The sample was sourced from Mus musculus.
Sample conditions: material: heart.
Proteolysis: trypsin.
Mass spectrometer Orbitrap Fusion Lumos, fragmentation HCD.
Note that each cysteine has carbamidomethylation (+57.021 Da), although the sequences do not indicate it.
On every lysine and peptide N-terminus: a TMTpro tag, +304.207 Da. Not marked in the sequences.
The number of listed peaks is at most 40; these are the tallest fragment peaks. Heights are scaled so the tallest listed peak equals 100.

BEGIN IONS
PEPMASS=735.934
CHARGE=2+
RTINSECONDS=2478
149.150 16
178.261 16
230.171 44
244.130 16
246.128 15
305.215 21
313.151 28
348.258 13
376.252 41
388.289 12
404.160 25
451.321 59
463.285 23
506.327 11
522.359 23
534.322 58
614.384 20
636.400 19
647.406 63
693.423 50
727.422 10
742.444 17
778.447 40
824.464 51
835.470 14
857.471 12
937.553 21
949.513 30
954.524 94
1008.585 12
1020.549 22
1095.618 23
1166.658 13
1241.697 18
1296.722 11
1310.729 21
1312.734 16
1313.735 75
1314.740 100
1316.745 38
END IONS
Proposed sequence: ASAIMGNAK
P(correct): 99%
Modifications: only the fixed ones; Molecular formula: C51[13C]14H113N13[15N]4O18S; Matched intensity: 50%; Bonds covered: 8 of 8; Precursor neutral mass: 1469.853 Da; Cleavage: one end was not made by the enzyme; Order taken from the database: none
Peaks accounted for: tag ion at 305.215; a1 at 348.258; b1 at 376.252; y1 at 451.321; b2 at 463.285; a3 at 506.327; y2 at 522.359; b3 at 534.322; y3 at 636.400; b4 at 647.406; y4 at 693.423; precursor-NH3^2 at 727.422; b5 at 778.447; y5 at 824.464; b6 at 835.470; y6 at 937.553; b7 at 949.513; y7 at 1008.585; b8 at 1020.549; y8 at 1095.618